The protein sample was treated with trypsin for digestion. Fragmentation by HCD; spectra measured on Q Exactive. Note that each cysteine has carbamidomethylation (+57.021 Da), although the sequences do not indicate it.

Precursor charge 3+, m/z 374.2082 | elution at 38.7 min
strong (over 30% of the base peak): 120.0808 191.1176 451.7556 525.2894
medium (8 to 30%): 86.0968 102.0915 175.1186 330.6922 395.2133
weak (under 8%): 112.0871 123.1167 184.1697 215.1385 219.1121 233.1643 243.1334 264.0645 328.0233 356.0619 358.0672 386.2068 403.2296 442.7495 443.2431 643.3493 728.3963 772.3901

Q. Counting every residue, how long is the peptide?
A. 9 residues long.

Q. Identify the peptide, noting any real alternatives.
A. AFLETRVER, confident

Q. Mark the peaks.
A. y1 175.1186, y3 403.2296, y5^2 330.6922, y6^2 395.2133, y7^2 451.7556, y8^2 525.2894, b2 219.1121, y3-NH3 386.2068, y5-NH3 643.3493, y6-NH3 772.3901, y7-H2O^2 442.7495, y7-NH3^2 443.2431, a2 191.1176, internal LE-CO 215.1385, internal LE 243.1334, imm. L/I 86.0968, imm. R-NH3 112.0871, imm. F 120.0808

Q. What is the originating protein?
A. Kelch-like protein 40 (Klhl40, Q9D783), residues 232 to 240.